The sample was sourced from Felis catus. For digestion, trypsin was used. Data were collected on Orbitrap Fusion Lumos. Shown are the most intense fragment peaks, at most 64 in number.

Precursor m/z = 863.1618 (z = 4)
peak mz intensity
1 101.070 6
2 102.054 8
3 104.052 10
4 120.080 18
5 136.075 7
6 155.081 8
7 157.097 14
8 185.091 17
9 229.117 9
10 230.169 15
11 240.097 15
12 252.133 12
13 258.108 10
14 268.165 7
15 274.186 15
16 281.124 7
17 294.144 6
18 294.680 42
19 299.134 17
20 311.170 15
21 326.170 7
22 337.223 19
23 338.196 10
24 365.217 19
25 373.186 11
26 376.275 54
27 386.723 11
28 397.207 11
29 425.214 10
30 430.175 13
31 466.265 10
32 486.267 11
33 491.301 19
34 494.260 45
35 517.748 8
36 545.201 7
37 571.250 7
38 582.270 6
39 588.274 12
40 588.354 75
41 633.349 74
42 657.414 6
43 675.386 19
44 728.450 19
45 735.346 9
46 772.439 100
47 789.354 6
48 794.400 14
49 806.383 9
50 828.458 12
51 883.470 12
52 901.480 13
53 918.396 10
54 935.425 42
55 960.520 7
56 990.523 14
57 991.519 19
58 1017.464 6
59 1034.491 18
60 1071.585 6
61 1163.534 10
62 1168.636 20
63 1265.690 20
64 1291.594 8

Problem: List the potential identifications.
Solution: NPVNYFAEVEQMAFDPSNMPPGIEPSPDK(tmt) (almost certain)

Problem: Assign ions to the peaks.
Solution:
772.44 → y5
588.35 → y3
633.35 → y10^2
376.28 → y1
494.26 → internal PPGIE
294.68 → y3^2
935.43 → b8
1265.69 → y10
1168.64 → y9
675.39 → y4
365.22 → internal PPGI
491.30 → y2
120.08 → imm(F)
1034.49 → b9
299.13 → internal PSN
185.09 → internal PS
311.17 → b3
230.17 → cleaved tag
240.10 → internal EQ-18
157.10 → internal PS-28
901.48 → y6
430.18 → internal PSNM
588.27 → b5
883.47 → y6-18
252.13 → internal PPG
386.72 → y5^2
397.21 → internal PGIE
338.20 → y4^2
104.05 → imm(M)
425.21 → b4
1163.53 → b10
918.40 → b8-17
258.11 → internal EQ
806.38 → b7
735.35 → b6
229.12 → internal EV
155.08 → internal PG
102.05 → imm(E)
1291.59 → b11
571.25 → b5-17
268.17 → internal PGI
136.08 → imm(Y)
281.12 → internal PSN-18
1071.59 → y8
789.35 → b7-17
1017.46 → b9-17
101.07 → imm(Q)
294.14 → b3-17

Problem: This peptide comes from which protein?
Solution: Catalase (CAT, A0ABI7Z787), residues 371 to 399.

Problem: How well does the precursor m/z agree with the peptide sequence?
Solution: Theoretical m/z = 863.1612, thus error = +0.7 ppm.

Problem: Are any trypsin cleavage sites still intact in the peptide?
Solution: No missed sites.